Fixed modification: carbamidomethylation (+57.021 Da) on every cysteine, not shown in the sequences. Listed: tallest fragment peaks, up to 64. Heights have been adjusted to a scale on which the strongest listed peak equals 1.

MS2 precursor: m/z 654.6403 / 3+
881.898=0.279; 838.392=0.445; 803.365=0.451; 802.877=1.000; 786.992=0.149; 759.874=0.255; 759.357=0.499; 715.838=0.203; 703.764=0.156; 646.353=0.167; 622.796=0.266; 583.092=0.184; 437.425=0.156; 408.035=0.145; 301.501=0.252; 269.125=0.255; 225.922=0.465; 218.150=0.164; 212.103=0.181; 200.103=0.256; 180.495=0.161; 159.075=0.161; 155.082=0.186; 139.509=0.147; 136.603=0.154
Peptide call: GAASASSSVSHGEERPYGGR - strong
Mods: none; Elemental formula: C79H124N28O31; Theoretical neutral mass: 1960.8987 Da; Mass error: +0.2 ppm; Backbone bonds with an ion: 6 of 19; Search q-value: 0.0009; Precursor neutral mass: 1960.899 Da
Labelled peaks:
- 159.075: int. AS
- 200.103: b(3)
- 269.125: b(4)-H2O
- 622.796: y(11)^2+
- 715.838: y(13)^2+
- 759.357: y(14)^2+
- 802.877: y(15)^2+
- 838.392: y(16)^2+
- 881.898: y(17)^2+

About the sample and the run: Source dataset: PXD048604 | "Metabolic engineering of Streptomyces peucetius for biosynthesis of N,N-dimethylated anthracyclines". Origin (species): Streptomyces peucetius subsp. caesius. Cleaved with trypsin. Instrument = Q Exactive HF; fragmentation = HCD.